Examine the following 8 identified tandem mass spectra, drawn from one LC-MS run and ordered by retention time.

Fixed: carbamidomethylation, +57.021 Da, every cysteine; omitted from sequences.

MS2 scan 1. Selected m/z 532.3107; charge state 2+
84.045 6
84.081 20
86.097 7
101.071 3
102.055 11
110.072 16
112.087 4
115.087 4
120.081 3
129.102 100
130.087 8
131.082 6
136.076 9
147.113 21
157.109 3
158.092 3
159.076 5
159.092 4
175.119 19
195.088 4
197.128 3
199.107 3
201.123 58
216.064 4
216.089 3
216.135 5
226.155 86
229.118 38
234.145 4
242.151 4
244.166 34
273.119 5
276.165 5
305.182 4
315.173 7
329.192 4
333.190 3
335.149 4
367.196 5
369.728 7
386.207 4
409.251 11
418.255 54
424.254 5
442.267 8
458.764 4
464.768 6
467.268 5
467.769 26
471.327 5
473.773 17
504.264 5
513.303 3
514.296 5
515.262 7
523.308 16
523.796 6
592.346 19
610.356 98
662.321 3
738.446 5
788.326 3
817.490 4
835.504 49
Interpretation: VEPKPAPTPK
How sure: confident
Modifications: none
Ions assigned: immonium E-H2O = 84.045; immonium K-NH3 = 84.081; immonium E = 102.055; y(1)-H2O = 129.102; y(1)-NH3 = 130.087; y(1) = 147.113; int PT = 199.107; a(2) = 201.123; y(2)-H2O = 226.155; b(2) = 229.118; y(2) = 244.166; b(5)++ = 276.165; int PAPT = 367.196; y(7)++ = 369.728; y(8)-H2O++ = 409.251; y(8)++ = 418.255; y(4)-H2O = 424.254; y(4) = 442.267; y(9)-H2O++ = 473.773; y(5) = 513.303; precursor-H2O++ = 523.308; precursor-NH3++ = 523.796; y(6)-H2O = 592.346; y(6) = 610.356; y(7) = 738.446; y(8)-H2O = 817.490; y(8) = 835.504

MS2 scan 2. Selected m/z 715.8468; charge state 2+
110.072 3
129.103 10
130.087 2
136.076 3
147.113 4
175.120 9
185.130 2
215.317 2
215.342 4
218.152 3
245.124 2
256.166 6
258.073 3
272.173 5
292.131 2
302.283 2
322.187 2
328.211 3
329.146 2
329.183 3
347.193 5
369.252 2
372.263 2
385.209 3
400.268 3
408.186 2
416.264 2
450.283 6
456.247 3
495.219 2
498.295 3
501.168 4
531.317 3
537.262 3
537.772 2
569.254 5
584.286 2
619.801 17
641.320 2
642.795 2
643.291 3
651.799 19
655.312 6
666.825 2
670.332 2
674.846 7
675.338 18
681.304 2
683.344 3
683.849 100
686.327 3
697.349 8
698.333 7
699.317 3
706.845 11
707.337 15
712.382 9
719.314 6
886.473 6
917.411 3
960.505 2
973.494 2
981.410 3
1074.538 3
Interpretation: RAQM(+15.99)TDFDRFK
How sure: probable
Modifications: oxidation on M4
Ions assigned: y(1)-H2O = 129.103; y(1)-NH3 = 130.087; y(1) = 147.113; a(3) = 328.211; y(3) = 450.283; b(9)++ = 569.254; b(10)++ = 642.795; b(10)++ iso1 = 643.291; precursor-CH4SO++ = 683.849; precursor-H2O++ = 706.845; precursor-NH3++ = 707.337; y(5) = 712.382; b(6) = 719.314; b(8)-CH4SO = 917.411; b(8) = 981.410

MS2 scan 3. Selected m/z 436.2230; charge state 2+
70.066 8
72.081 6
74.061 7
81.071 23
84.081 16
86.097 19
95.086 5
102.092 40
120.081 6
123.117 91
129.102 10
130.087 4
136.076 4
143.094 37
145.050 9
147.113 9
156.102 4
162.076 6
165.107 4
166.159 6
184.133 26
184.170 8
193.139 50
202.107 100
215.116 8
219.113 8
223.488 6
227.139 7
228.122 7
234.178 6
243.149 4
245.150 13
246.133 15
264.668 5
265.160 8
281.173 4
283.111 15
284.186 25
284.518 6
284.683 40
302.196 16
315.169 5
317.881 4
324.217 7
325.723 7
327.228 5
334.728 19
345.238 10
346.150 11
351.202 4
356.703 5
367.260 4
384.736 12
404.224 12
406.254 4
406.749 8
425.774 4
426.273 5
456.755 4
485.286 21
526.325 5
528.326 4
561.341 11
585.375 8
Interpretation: M(+15.99)YPLGFK
How sure: probable
Modifications: oxidation on M1
Ions assigned: immonium P = 70.066; immonium K-NH3 = 84.081; immonium L/I = 86.097; immonium F = 120.081; y(1)-H2O = 129.102; y(1)-NH3 = 130.087; immonium Y = 136.076; y(1) = 147.113; y(5)++ = 281.173; a(2) = 283.111; y(3) = 351.202; precursor-CH4SO++ = 404.224; y(5) = 561.341

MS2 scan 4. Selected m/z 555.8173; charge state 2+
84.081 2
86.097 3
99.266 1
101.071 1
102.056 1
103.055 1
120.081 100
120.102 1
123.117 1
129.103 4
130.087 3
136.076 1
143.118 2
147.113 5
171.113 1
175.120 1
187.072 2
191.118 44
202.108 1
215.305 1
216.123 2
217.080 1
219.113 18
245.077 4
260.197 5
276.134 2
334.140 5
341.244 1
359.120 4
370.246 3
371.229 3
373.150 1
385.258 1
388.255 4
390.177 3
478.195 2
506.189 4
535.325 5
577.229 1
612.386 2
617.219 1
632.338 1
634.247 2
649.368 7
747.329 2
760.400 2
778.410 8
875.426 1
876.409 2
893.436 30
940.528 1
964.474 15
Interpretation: VADNVNLPLR
How sure: probable
Modifications: none
Ions assigned: immonium L/I = 86.097; a(2) = 143.118; b(2) = 171.113; y(1) = 175.120; y(3) = 385.258; y(5) = 612.386; y(8) = 940.528
Likely co-fragmented peptide: FADENFQLK (2+), giving y(1) = 147.113; b(2) = 219.113; y(2) = 260.197; b(3) = 334.140; y(3) = 388.255; y(4) = 535.325; b(5) = 577.229; y(5) = 649.368; y(6) = 778.410; y(7) = 893.436; y(8) = 964.474

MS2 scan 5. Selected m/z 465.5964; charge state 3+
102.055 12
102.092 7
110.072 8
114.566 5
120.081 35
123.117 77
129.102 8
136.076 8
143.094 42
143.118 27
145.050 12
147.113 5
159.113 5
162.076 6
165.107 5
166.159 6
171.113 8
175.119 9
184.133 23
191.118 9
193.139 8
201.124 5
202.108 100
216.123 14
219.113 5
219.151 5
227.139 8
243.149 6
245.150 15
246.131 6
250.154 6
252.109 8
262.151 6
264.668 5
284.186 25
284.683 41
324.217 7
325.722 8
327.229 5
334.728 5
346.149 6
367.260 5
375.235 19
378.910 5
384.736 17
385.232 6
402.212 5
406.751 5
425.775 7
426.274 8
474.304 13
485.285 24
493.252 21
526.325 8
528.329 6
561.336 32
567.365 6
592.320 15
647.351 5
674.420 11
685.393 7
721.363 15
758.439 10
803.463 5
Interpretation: HNLGAVELSVLSR
How sure: confident
Modifications: none
Ions assigned: immonium E = 102.055; immonium H = 110.072; y(1) = 175.119; b(2) = 252.109; y(2) = 262.151; y(3) = 375.235; y(4) = 474.304; b(5) = 493.252; y(5) = 561.336; b(6) = 592.320; y(6) = 674.420; b(7) = 721.363; y(7) = 803.463

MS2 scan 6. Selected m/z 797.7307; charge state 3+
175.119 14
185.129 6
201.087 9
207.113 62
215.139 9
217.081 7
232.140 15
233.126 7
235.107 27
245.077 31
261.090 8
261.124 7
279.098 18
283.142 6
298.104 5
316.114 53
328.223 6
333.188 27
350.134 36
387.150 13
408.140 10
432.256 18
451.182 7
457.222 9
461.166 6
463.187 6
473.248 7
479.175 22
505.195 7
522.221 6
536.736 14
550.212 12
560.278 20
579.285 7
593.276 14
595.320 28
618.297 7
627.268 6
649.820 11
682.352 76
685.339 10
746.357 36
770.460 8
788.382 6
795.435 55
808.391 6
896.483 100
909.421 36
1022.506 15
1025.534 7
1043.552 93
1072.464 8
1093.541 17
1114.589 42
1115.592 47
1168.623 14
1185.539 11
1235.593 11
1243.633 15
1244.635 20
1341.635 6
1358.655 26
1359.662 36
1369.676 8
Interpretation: AGSEQQDREALLALYWSSGGPR
How sure: probable
Modifications: none
Ions assigned: y(1) = 175.119; y(5) = 473.248; b(10)++ = 536.736; y(6) = 560.278; b(11)++ = 593.276; b(12)++ = 649.820; b(13)++ = 685.339; y(7) = 746.357; y(8) = 909.421; y(9) = 1022.506; b(10) = 1072.464; y(10) = 1093.541; b(11) = 1185.539; b(13) = 1369.676
Likely co-fragmented peptide: AYDEAFTLSYVTGR (2+), giving y(2) = 232.140; b(2) = 235.107; y(3) = 333.188; b(3) = 350.134; y(4) = 432.256; b(4) = 479.175; b(5) = 550.212; y(5) = 595.320; y(6) = 682.352; y(7) = 795.435; y(8) = 896.483; y(9) = 1043.552; y(10) = 1114.589; y(11) = 1243.633; y(12) = 1358.655

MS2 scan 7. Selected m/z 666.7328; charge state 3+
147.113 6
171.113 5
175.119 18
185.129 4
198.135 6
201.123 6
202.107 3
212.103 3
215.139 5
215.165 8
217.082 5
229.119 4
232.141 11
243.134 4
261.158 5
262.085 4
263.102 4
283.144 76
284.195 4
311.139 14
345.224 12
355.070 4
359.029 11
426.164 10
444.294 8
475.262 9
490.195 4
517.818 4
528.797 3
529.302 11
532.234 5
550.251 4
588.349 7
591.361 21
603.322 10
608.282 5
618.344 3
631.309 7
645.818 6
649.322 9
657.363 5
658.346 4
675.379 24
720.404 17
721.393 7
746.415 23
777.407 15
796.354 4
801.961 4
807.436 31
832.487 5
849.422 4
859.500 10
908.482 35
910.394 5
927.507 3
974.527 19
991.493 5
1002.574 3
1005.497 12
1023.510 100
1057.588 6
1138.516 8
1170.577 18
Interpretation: LGLLSKLEAAGLTLKDVEK
How sure: probable
Modifications: none
Ions assigned: y(1) = 147.113; b(2) = 171.113; b(3) = 284.195; y(10)-NH3++ = 528.797; y(5) = 618.344; y(7) = 832.487; y(9) = 1002.574
Likely co-fragmented peptide: YFDTSEFVLGR (2+), giving y(1) = 175.119; y(2) = 232.141; b(2) = 311.139; y(3) = 345.224; b(3) = 426.164; y(4) = 444.294; y(5) = 591.361; y(6) = 720.404; y(7) = 807.436; y(8) = 908.482; y(9) = 1023.510; y(10) = 1170.577

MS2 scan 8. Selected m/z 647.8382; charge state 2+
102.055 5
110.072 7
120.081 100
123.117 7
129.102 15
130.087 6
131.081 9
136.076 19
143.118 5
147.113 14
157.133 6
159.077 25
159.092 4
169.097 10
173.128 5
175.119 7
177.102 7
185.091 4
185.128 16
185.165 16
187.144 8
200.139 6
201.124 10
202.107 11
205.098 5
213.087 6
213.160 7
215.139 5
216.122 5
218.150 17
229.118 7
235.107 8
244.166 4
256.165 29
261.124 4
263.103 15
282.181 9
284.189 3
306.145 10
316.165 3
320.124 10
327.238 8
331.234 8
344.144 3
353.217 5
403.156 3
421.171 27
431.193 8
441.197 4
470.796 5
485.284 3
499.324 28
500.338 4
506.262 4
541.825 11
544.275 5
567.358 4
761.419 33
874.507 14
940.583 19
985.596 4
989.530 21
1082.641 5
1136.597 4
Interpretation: TGFDIDFPAIAK
How sure: confident
Modifications: none
Ions assigned: immonium F = 120.081; y(1)-H2O = 129.102; y(1)-NH3 = 130.087; a(2) = 131.081; y(1) = 147.113; int AI-CO = 157.133; b(2) = 159.077; int PA = 169.097; int GF-CO = 177.102; int AI = 185.128; y(2)-H2O = 200.139; y(2)-NH3 = 201.124; int GF = 205.098; y(2) = 218.150; int DI = 229.118; int FD-CO = 235.107; int AIA = 256.165; int FD = 263.103; int PAI = 282.181; b(3) = 306.145; int FPA = 316.165; int GFD = 320.124; y(3) = 331.234; int DID = 344.144; int PAIA = 353.217; b(4) = 421.171; int DFPA = 431.193; y(5) = 499.324; y(7) = 761.419; y(8) = 874.507; y(9) = 989.530; y(10) = 1136.597

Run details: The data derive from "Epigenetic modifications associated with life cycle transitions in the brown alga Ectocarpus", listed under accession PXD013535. Biological source: Ectocarpus siliculosus. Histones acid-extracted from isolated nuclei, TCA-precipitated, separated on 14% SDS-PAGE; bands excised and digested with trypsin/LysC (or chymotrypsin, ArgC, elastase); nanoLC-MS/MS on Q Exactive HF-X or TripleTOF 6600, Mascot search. Recorded for this sample: strain: Ec32; material: histones from isolated nuclei; extract: acid-extracted histones, SDS-PAGE gel band, protease digest. Digestion enzyme: trypsin. Fragmentation by HCD; spectra measured on Q Exactive HF-X.